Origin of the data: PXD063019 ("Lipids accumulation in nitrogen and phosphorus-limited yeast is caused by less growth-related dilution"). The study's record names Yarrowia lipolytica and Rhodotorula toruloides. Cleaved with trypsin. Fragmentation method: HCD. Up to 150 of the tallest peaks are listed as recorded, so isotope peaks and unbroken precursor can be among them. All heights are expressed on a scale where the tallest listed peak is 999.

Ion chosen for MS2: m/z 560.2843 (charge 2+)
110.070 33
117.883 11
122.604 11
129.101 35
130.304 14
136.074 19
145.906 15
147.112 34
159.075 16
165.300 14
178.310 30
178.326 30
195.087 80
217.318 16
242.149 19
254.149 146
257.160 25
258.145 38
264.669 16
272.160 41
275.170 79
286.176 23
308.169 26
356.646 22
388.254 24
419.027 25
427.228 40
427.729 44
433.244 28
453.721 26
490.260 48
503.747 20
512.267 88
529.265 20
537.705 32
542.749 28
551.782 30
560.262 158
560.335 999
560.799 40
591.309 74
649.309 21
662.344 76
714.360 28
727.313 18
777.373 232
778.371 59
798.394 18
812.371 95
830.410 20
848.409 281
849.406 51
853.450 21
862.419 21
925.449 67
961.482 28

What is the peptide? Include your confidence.
GTIADATGSAQK 0.99

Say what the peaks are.
  147.112 y1
  275.170 y2
  433.244 y4
  490.260 y5
  591.309 y6
  662.344 y7
  777.373 y8
  848.409 y9
  159.075 b2
  272.160 b3
  529.265 b6
  129.101 y1-18
  257.160 y2-18
  258.145 y2-17
  254.149 b3-18
  286.176 int. TIA
  778.371 y8 iso1
  849.406 y9 iso1

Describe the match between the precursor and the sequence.
Against the calculated m/z of 560.2857, the error is -2.4 ppm.